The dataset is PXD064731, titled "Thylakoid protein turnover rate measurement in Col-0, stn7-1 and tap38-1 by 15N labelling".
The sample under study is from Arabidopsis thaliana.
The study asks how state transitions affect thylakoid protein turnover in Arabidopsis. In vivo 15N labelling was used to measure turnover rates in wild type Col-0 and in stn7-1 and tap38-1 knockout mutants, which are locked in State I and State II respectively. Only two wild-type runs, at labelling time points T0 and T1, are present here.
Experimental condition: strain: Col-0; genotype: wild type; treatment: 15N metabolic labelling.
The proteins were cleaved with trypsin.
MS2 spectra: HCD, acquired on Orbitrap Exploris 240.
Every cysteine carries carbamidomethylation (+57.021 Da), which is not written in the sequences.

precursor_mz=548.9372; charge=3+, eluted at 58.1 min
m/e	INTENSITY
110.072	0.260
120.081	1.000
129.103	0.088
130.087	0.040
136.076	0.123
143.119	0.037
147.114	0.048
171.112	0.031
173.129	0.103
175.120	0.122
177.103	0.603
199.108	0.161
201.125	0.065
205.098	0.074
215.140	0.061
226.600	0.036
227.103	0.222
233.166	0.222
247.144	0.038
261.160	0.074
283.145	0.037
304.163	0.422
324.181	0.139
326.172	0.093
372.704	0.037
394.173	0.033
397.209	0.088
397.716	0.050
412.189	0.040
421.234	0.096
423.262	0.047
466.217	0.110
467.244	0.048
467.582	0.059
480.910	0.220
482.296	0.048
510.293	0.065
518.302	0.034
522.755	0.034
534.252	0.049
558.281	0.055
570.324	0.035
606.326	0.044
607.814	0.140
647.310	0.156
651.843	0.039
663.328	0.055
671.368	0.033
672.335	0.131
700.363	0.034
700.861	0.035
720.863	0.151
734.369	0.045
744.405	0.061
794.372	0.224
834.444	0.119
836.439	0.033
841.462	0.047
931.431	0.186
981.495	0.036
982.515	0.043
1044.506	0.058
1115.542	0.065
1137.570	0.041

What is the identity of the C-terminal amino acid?
R, arginine.

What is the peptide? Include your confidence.
GFPEVALHFVEDER
Match probability: 99%

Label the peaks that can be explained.
110.072 (H immonium), 120.081 (F immonium), 143.119 (internal VA-CO), 171.112 (internal VA), 175.120 (y1), 177.103 (a2), 199.108 (internal PE-CO), 205.098 (b2), 227.103 (internal PE), 247.144 (internal FV), 304.163 (y2), 326.172 (internal PEV), 397.209 (internal PEVA), 466.217 (y7²⁺), 480.910 (y12³⁺), 510.293 (internal PEVAL), 522.755 (y8²⁺), 558.281 (y9²⁺), 607.814 (y10²⁺), 663.328 (y11-H2O²⁺), 672.335 (y11²⁺), 720.863 (y12²⁺), 794.372 (y6), 931.431 (y7), 1044.506 (y8), 1115.542 (y9)